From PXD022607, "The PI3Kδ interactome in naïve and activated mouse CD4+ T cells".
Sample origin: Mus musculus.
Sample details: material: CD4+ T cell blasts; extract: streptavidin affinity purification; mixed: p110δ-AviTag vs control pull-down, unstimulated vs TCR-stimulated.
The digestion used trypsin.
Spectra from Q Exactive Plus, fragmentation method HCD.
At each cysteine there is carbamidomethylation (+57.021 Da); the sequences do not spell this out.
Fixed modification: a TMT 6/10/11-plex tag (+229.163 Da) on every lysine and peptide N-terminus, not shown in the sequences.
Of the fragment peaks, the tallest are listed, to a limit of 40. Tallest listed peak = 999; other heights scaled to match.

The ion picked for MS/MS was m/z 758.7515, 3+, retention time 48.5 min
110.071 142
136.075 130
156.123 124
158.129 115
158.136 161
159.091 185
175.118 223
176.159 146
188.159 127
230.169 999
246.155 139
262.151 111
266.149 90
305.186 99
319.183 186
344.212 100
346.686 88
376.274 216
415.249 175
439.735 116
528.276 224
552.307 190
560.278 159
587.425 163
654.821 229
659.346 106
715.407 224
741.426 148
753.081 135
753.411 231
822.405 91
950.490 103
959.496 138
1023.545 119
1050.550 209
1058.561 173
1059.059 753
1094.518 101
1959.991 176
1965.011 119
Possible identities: unknown
Precursor neutral mass: 2273.233 Da